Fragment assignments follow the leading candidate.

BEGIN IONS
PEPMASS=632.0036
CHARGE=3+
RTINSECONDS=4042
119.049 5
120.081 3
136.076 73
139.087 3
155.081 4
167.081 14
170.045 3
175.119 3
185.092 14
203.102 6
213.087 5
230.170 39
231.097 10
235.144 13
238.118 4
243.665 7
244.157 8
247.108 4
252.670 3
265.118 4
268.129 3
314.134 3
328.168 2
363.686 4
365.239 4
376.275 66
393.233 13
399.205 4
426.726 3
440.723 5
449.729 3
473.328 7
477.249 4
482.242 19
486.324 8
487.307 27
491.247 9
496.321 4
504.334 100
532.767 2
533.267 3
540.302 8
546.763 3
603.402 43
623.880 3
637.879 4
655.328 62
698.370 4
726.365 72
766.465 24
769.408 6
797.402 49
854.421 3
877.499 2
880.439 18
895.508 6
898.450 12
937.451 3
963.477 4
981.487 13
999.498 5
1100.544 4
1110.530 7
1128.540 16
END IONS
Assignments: 504.334 is y2 | 136.076 is immonium Y | 726.365 is b4 | 376.275 is y1 | 655.328 is b3 | 797.402 is b5 | 603.402 is y3 | 230.170 is cleaved tag | 487.307 is y2-NH3 | 766.465 is y4 | 880.439 is b6-H2O | 1128.540 is b8 | 185.092 is internal-TT-H2O | 393.233 is b1 | 981.487 is b7-H2O | 898.450 is b6 | 231.097 is internal-TE | 486.324 is y2-H2O | 540.302 is b2 | 244.157 is y2-NH3++ | 1110.530 is b8-H2O | 895.508 is y5 | 203.102 is internal-TT | 769.408 is a5 | 999.498 is b7 | 213.087 is internal-TE-H2O | 1100.544 is a8 | 365.239 is a1 | 698.370 is a4 | 120.081 is immonium F | 252.670 is y2++ | 877.499 is y5-H2O
Possible identities:
  (tmt)-YFDAATTEYVQK(tmt) (confident)
Formula: C82[13C]8H134N16[15N]2O26
Mass error: -1.9 ppm
Explained intensity: 82%
Bond coverage: 11 of 11
Stretches of unproven order: none

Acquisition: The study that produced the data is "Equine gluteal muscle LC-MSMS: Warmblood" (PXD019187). The sample derives from Equus caballus. Recorded for this sample: strain: Warmblood; material: gluteus medius muscle; mixed groups: myofibrillar myopathy and control horses in one TMT10 set; extract: RIPA buffer protein extract, tryptic peptides. The protein sample was treated with trypsin for digestion. Spectra were acquired on Q Exactive HF.